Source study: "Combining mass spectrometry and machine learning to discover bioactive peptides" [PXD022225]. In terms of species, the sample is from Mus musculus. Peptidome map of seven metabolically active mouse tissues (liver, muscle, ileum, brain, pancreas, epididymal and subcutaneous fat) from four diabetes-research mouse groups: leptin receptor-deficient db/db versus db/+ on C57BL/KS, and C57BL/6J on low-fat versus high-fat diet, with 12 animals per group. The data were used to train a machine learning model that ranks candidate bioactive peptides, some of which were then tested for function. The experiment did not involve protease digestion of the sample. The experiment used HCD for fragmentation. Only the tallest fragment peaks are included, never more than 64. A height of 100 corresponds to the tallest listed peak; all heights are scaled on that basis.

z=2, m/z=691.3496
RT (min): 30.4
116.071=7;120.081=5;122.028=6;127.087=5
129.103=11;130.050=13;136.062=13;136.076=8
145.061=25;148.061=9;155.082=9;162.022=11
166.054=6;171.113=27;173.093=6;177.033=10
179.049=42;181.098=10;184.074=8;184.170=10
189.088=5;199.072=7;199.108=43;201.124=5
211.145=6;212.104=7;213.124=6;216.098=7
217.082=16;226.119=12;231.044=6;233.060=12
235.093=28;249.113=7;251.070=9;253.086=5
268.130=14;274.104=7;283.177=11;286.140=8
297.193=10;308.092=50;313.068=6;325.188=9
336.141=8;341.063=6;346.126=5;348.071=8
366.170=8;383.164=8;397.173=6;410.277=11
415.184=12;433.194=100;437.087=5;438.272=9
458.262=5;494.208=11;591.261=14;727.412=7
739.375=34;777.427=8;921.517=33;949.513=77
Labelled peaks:
ion	m/z
y1	148.061
y2	235.093
y3	336.141
y4	433.194
b2	173.093
b7	739.375
b9	949.513
y1-H2O	130.050
y2-H2O	217.082
y4-H2O	415.184
b2-H2O	155.082
a9	921.517
internal PTS-H2O	268.130
internal PTS	286.140
Possible sequences:
  ATPRPTDPIPTSE | almost certain, 99%
Formula: C59H96N16O22; Explained intensity: 40%; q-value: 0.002; Species: Mus musculus